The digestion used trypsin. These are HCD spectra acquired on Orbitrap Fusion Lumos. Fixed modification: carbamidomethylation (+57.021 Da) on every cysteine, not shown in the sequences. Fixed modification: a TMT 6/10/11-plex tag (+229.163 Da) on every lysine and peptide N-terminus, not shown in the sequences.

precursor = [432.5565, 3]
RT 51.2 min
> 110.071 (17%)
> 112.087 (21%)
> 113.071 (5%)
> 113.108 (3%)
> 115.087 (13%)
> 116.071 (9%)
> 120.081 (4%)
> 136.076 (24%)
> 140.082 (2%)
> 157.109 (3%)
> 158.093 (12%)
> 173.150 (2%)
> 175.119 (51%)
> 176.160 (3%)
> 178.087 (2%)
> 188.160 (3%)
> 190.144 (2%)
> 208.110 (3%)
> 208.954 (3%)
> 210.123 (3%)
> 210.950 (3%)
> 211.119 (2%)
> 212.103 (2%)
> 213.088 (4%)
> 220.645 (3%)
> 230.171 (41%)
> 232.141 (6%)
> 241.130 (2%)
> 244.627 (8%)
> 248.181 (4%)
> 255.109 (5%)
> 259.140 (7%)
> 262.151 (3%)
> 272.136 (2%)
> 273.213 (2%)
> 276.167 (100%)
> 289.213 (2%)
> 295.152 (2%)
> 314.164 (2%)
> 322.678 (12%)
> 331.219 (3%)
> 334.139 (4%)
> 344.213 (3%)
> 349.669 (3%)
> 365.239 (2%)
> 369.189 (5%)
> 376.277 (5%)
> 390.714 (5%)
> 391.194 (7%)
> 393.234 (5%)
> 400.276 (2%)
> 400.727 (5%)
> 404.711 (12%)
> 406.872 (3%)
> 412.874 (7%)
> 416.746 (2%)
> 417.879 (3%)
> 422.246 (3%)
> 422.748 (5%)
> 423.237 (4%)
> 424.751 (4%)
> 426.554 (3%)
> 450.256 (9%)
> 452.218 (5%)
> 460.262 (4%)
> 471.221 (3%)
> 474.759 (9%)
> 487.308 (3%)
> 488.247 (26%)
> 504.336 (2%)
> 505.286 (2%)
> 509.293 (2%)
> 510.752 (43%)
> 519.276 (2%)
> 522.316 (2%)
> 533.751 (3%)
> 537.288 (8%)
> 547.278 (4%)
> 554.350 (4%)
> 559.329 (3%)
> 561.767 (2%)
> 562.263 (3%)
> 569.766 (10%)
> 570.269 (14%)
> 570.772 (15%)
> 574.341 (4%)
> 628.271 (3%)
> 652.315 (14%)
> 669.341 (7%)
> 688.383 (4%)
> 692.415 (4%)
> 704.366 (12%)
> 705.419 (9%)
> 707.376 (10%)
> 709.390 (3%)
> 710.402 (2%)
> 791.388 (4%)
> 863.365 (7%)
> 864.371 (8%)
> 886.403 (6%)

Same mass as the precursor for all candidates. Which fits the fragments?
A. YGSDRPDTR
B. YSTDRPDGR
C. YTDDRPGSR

Option A. Totals of matched b and y ions: 13 for A, 4 for B and 4 for C.

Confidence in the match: 99%
Peak assignments:
175.119	y1
276.167	y2
391.194	y3
488.247	y4
244.627	y4(2+)
322.678	y5(2+)
452.218	y8(2+)
393.234	b1
450.256	b2
537.288	b3
652.315	b4
404.711	b5(2+)
510.752	b7(2+)
157.109	y1-H2O
158.093	y1-NH3
259.140	y2-NH3
471.221	y4-NH3
314.164	y5-NH3(2+)
886.403	y8-NH3
519.276	b3-H2O
791.388	b5-NH3
365.239	a1
509.293	a3
426.554	precursor-H2O(3+)
213.088	internal PD
272.136	internal DR
369.189	internal DRP
112.087	imm(R-NH3)
136.076	imm(Y)
230.171	tag ion